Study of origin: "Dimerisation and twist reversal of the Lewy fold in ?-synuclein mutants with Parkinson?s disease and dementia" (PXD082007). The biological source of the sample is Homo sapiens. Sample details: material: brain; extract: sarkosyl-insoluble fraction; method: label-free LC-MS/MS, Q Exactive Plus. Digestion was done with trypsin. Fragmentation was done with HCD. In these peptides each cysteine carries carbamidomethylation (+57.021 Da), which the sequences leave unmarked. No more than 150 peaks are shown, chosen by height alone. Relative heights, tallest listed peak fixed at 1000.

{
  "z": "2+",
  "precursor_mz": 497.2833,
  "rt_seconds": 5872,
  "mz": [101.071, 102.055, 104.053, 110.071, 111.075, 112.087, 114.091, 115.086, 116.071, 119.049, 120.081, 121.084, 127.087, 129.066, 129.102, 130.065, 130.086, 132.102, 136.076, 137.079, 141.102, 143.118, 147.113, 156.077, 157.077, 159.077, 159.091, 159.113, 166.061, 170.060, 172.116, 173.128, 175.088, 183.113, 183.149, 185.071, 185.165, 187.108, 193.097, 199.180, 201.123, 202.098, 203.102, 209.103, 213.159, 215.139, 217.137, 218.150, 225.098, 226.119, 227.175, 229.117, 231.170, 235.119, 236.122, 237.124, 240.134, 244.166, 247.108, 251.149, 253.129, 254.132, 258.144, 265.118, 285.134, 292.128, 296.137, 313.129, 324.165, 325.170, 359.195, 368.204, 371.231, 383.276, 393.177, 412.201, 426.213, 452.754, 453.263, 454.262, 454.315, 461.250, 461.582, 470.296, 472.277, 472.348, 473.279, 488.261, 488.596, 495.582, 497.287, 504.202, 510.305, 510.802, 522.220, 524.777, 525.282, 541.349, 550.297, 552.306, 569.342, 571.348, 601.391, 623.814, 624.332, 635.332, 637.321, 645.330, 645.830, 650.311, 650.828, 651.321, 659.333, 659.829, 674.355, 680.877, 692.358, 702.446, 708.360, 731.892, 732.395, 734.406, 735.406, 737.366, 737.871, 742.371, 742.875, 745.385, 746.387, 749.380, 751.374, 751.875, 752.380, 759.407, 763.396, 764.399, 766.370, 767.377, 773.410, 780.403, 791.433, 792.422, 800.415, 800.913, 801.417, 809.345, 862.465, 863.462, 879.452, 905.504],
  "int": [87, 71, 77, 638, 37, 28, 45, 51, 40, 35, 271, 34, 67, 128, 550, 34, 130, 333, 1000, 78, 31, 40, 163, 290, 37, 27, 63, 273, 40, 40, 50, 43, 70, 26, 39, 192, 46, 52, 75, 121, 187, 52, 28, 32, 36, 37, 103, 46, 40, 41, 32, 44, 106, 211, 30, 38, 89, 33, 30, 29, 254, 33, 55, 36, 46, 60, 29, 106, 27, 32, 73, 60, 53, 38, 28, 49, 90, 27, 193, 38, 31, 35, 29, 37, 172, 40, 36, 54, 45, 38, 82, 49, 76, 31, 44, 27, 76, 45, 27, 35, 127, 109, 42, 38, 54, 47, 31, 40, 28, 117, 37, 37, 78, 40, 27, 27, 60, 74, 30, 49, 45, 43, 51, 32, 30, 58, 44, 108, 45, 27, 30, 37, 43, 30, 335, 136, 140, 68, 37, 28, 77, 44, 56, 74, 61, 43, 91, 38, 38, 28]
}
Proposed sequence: AGYTEKIVI (prob. 99%)
PTMs: none
Formula: C46H76N10O14
Intensity explained: 30%
Bonds covered: 7 of 8
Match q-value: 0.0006
Organism: Homo sapiens
Observed mass: 992.552 Da
Peptide ends: one end was not made by the enzyme
Stretches of unproven order: A1-G2
Peaks accounted for:
- a2, 101.071
- imm. E, 102.055
- y1-18, 114.091
- b2, 129.066
- y1, 132.102
- imm. Y, 136.076
- imm. Y M+1, 137.079
- y2-18, 213.159
- y2, 231.170
- b3, 292.128
- internal-TEK, 359.195
- internal-EKI, 371.231
- b4, 393.177
- y8-18^2, 452.754
- internal-EKIV, 470.296
- internal-TEKI, 472.277
- y4, 472.348
- internal-TEKI M+1, 473.279
- precursor^2, 497.287
- b5-18, 504.202
- b5, 522.220
- y5, 601.391
- b6, 650.311
- a7, 735.406
- b7-18, 745.385
- b7-18 M+1, 746.387
- b7, 763.396
- b7 M+1, 764.399
- b8, 862.465
- b8 M+1, 863.462
- y8-17, 905.504